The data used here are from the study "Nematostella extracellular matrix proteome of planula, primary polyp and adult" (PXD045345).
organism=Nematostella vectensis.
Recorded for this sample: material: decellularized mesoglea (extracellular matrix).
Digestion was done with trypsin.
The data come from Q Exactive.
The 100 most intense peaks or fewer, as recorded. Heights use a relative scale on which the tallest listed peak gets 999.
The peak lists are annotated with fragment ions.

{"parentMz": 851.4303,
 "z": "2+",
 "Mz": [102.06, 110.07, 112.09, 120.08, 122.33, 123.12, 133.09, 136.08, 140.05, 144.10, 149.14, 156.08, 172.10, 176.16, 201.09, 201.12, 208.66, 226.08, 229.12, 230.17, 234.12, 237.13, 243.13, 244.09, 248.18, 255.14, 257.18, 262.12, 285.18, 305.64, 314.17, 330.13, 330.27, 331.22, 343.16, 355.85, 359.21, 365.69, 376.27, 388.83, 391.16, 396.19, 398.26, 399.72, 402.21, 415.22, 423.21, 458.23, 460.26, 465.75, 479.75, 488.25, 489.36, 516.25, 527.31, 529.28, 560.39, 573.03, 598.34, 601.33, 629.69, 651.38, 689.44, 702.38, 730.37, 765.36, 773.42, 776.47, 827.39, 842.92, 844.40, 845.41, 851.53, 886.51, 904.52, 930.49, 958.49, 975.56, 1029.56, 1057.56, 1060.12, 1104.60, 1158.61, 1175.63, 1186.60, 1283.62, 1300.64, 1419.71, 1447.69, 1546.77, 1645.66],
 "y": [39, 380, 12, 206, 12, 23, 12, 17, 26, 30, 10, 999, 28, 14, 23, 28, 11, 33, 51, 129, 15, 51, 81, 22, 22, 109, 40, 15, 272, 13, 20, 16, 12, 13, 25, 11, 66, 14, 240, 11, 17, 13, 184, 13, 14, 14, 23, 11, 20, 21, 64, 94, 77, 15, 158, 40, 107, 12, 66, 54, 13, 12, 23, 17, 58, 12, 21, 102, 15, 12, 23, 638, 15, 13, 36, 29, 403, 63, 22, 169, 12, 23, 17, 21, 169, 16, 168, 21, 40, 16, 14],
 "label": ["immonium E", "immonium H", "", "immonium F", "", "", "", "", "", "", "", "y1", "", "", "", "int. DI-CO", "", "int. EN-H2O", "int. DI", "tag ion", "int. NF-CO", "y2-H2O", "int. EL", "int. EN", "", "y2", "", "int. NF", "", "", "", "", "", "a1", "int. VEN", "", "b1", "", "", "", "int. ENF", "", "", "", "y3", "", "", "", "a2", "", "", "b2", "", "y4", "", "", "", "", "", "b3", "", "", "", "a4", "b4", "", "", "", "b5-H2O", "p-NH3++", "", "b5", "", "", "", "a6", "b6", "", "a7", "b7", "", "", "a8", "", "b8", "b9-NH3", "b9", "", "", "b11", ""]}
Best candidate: [TMT6plex]-EELEDIVENFVH (very high, 99%)
PTMs: a TMT 6/10/11-plex tag on the N-terminus
Chemical formula: C73[13C]4H117N16[15N]O26
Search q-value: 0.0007
Protein match: Class II aldolase/adducin N-terminal domain-containing protein (NEMVEDRAFT_v1g99928, A7S0I1)
Location: 26-37
Organism: Nematostella vectensis
Observed mass: 1700.846 Da
Termini: one end was not made by the enzyme